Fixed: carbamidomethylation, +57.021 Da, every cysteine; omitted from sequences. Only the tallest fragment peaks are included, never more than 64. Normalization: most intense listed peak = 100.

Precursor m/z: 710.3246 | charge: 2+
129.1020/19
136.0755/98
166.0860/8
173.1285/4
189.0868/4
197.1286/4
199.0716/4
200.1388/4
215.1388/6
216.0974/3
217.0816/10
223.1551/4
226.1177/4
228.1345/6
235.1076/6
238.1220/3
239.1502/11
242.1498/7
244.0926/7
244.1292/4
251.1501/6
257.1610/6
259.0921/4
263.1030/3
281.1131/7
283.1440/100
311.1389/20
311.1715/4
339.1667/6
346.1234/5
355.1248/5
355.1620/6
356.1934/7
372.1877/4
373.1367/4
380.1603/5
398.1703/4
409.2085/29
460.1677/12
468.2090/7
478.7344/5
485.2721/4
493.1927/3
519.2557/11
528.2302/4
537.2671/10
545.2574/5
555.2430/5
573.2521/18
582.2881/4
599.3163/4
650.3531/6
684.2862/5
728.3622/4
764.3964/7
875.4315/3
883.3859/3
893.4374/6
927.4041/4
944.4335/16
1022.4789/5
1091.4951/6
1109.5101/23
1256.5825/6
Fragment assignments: 166.0860: y1; 281.1131: y2; 409.2085: y3; 537.2671: y4; 650.3531: y5; 764.3964: y6; 893.4374: y7; 1022.4789: y8; 1109.5101: y9; 1256.5825: y10; 311.1389: b2; 398.1703: b3; 883.3859: b7; 263.1030: y2-H2O; 519.2557: y4-H2O; 875.4315: y7-H2O; 1091.4951: y9-H2O; 380.1603: b3-H2O; 283.1440: a2; 189.0868: internal SE-CO; 199.0716: internal SE-H2O; 200.1388: internal NL-CO; 216.0974: internal EN-CO; 217.0816: internal SE; 228.1345: internal NL; 235.1076: internal FS; 242.1498: internal LQ; 244.0926: internal EN; 244.1292: internal KD; 257.1610: internal QK; 259.0921: internal EE; 346.1234: internal SEE; 355.1248: internal EEN-H2O; 356.1934: internal NLQ; 372.1877: internal QKD; 373.1367: internal EEN; 460.1677: internal SEEN; 485.2721: internal LQKD; 493.1927: internal FSEE; 136.0755: imm. Y
Rank 1: YFSEENLQKDF, probability 0.99
Molecular formula: C65H90N14O22
Calculated mass: 1418.6354 Da
Error: -0.5 ppm
Cleavages seen: 10 of 10
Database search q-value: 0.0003
Source protein: La-related protein 1 (larp-1, D5MCN2)

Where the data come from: Sample: Caenorhabditis elegans. Meiotic nuclei isolated from young adults; anti-HA immunoprecipitation of SYP-4::HA, SDS-PAGE, in-gel trypsin or chymotrypsin digestion; nanoLC C18 (HSS T3) coupled to Orbitrap Fusion Lumos, positive mode, data-dependent MS/MS; Mascot search with phospho (STY). Sample details: strain: syp-4::ha(ie29); gfp::cosa-1(meIs8); genotype: HA-tagged SYP-4, GFP-tagged COSA-1; material: meiotic nuclei from germline; time: young adult (48 hours after L1); medium: peptone-enriched nematode growth medium with E. coli OP50; treatment: bait: anti-HA antibody (SYP-4::HA); extract: anti-HA immunoprecipitation, in-gel digestion. Digestion: chymotrypsin.